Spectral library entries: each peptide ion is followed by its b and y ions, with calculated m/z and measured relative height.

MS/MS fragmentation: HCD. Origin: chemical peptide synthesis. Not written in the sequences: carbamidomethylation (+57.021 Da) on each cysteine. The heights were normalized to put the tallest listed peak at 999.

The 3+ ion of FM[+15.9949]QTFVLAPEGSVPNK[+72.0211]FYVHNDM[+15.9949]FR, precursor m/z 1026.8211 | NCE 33
peak_mz:175.119, abundance:344, ann:y1
peak_mz:295.111, abundance:708, ann:b2
peak_mz:322.187, abundance:53, ann:y2
peak_mz:418.179, abundance:44, ann:y6++
peak_mz:423.170, abundance:403, ann:b3
peak_mz:469.223, abundance:292, ann:y3
peak_mz:524.217, abundance:242, ann:b4
peak_mz:584.250, abundance:71, ann:y4
peak_mz:671.286, abundance:136, ann:b5
peak_mz:698.293, abundance:245, ann:y5
peak_mz:722.838, abundance:40, ann:y10++
peak_mz:770.354, abundance:148, ann:b6
peak_mz:828.385, abundance:896, ann:y12++
peak_mz:835.352, abundance:543, ann:y6
peak_mz:877.920, abundance:121, ann:y13++
peak_mz:883.438, abundance:93, ann:b7
peak_mz:917.956, abundance:88, ann:b16++
peak_mz:921.436, abundance:44, ann:y14++
peak_mz:934.420, abundance:203, ann:y7
peak_mz:949.946, abundance:125, ann:y15++
peak_mz:954.475, abundance:100, ann:b8
peak_mz:991.490, abundance:47, ann:b17++
peak_mz:1014.468, abundance:44, ann:y16++
peak_mz:1062.994, abundance:682, ann:y17++
peak_mz:1097.483, abundance:370, ann:y8
peak_mz:1098.513, abundance:299, ann:y18++
peak_mz:1155.055, abundance:105, ann:y19++
peak_mz:1180.571, abundance:311, ann:b10
peak_mz:1244.552, abundance:275, ann:y9
peak_mz:1305.620, abundance:59, ann:b22++
peak_mz:1324.624, abundance:186, ann:b12
peak_mz:1444.668, abundance:92, ann:y10
peak_mz:1558.711, abundance:89, ann:y11
peak_mz:1655.763, abundance:999, ann:y12
peak_mz:1754.832, abundance:60, ann:y13

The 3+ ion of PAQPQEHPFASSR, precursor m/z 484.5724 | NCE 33
peak_mz:169.097, abundance:214, ann:b2
peak_mz:175.119, abundance:67, ann:y1
peak_mz:262.151, abundance:25, ann:y2
peak_mz:297.156, abundance:192, ann:b3
peak_mz:332.674, abundance:163, ann:y6++
peak_mz:349.183, abundance:69, ann:y3
peak_mz:394.208, abundance:6, ann:b4
peak_mz:394.688, abundance:19, ann:b7++
peak_mz:401.204, abundance:66, ann:y7++
peak_mz:420.220, abundance:208, ann:y4
peak_mz:465.725, abundance:24, ann:y8++
peak_mz:522.267, abundance:12, ann:b5
peak_mz:529.754, abundance:40, ann:y9++
peak_mz:552.267, abundance:5, ann:b10++
peak_mz:567.289, abundance:221, ann:y5
peak_mz:578.281, abundance:624, ann:y10++
peak_mz:595.783, abundance:4, ann:b11++
peak_mz:642.310, abundance:7, ann:y11++
peak_mz:651.310, abundance:46, ann:b6
peak_mz:664.341, abundance:999, ann:y6
peak_mz:677.829, abundance:32, ann:y12++
peak_mz:788.369, abundance:34, ann:b7
peak_mz:801.400, abundance:238, ann:y7
peak_mz:930.443, abundance:192, ann:y8
peak_mz:1058.501, abundance:79, ann:y9
peak_mz:1155.554, abundance:215, ann:y10

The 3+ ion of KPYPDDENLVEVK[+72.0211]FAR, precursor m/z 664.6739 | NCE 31
peak_mz:175.119, abundance:999, ann:y1
peak_mz:195.113, abundance:170, ann:b3++
peak_mz:226.155, abundance:53, ann:b2
peak_mz:246.156, abundance:132, ann:y2
peak_mz:346.708, abundance:70, ann:y5++
peak_mz:389.218, abundance:105, ann:b3
peak_mz:393.224, abundance:353, ann:y3
peak_mz:411.229, abundance:91, ann:y6++
peak_mz:480.209, abundance:74, ann:b8++
peak_mz:517.306, abundance:229, ann:y8++
peak_mz:536.751, abundance:93, ann:b9++
peak_mz:574.327, abundance:8, ann:y9++
peak_mz:586.285, abundance:130, ann:b10++
peak_mz:593.341, abundance:421, ann:y4
peak_mz:601.298, abundance:49, ann:b5
peak_mz:692.409, abundance:303, ann:y5
peak_mz:821.452, abundance:566, ann:y6
peak_mz:845.368, abundance:70, ann:b7
peak_mz:883.933, abundance:13, ann:y14++
peak_mz:920.520, abundance:263, ann:y7
peak_mz:959.411, abundance:228, ann:b8
peak_mz:1033.604, abundance:33, ann:y8
peak_mz:1072.495, abundance:210, ann:b9
peak_mz:1147.647, abundance:59, ann:y9
peak_mz:1171.563, abundance:34, ann:b10
peak_mz:1300.606, abundance:17, ann:b11

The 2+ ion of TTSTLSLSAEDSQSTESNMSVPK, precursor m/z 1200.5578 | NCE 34
peak_mz:147.113, abundance:286, ann:y1
peak_mz:203.103, abundance:210, ann:b2
peak_mz:244.166, abundance:999, ann:y2
peak_mz:1409.621, abundance:320, ann:y13

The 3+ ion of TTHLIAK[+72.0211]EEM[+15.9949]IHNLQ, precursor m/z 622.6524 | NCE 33
peak_mz:147.076, abundance:653, ann:y1
peak_mz:203.103, abundance:43, ann:b2
peak_mz:260.160, abundance:91, ann:y2
peak_mz:340.162, abundance:800, ann:b3
peak_mz:374.203, abundance:25, ann:y3
peak_mz:419.245, abundance:66, ann:b7++
peak_mz:453.246, abundance:999, ann:b4
peak_mz:511.262, abundance:302, ann:y4
peak_mz:566.330, abundance:682, ann:b5
peak_mz:621.805, abundance:25, ann:b10++
peak_mz:624.346, abundance:110, ann:y5
peak_mz:637.367, abundance:559, ann:b6
peak_mz:746.877, abundance:85, ann:b12++
peak_mz:771.382, abundance:156, ann:y6
peak_mz:803.898, abundance:154, ann:b13++
peak_mz:837.483, abundance:265, ann:b7
peak_mz:860.440, abundance:33, ann:b14++
peak_mz:900.424, abundance:173, ann:y7
peak_mz:966.525, abundance:121, ann:b8
peak_mz:1029.467, abundance:155, ann:y8
peak_mz:1095.568, abundance:113, ann:b9
peak_mz:1242.604, abundance:59, ann:b10
peak_mz:1355.688, abundance:42, ann:b11

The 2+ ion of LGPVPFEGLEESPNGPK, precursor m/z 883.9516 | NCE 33
peak_mz:147.113, abundance:460, ann:y1
peak_mz:171.113, abundance:122, ann:b2
peak_mz:244.166, abundance:230, ann:y2
peak_mz:268.166, abundance:81, ann:b3
peak_mz:301.187, abundance:334, ann:y3
peak_mz:367.234, abundance:74, ann:b4
peak_mz:464.287, abundance:93, ann:b5
peak_mz:514.256, abundance:620, ann:y10++
peak_mz:728.357, abundance:414, ann:y7
peak_mz:740.398, abundance:311, ann:b7
peak_mz:797.419, abundance:64, ann:b8
peak_mz:827.410, abundance:69, ann:y16++
peak_mz:970.484, abundance:999, ann:y9

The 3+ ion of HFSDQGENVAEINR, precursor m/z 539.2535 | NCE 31
peak_mz:145.085, abundance:6, ann:y2++
peak_mz:175.119, abundance:338, ann:y1
peak_mz:285.135, abundance:160, ann:b2
peak_mz:289.162, abundance:12, ann:y2
peak_mz:301.666, abundance:11, ann:y5++
peak_mz:308.130, abundance:63, ann:b5++
peak_mz:336.640, abundance:35, ann:b6++
peak_mz:372.167, abundance:76, ann:b3
peak_mz:401.162, abundance:84, ann:b7++
peak_mz:402.246, abundance:188, ann:y3
peak_mz:408.222, abundance:17, ann:y7++
peak_mz:458.183, abundance:8, ann:b8++
peak_mz:487.194, abundance:110, ann:b4
peak_mz:507.717, abundance:83, ann:b9++
peak_mz:531.289, abundance:585, ann:y4
peak_mz:602.326, abundance:999, ann:y5
peak_mz:615.252, abundance:133, ann:b5
peak_mz:664.299, abundance:16, ann:b12++
peak_mz:672.274, abundance:343, ann:b6
peak_mz:701.394, abundance:55, ann:y6
peak_mz:801.316, abundance:140, ann:b7
peak_mz:815.437, abundance:155, ann:y7
peak_mz:915.359, abundance:323, ann:b8
peak_mz:1001.501, abundance:3, ann:y9
peak_mz:1014.428, abundance:5, ann:b9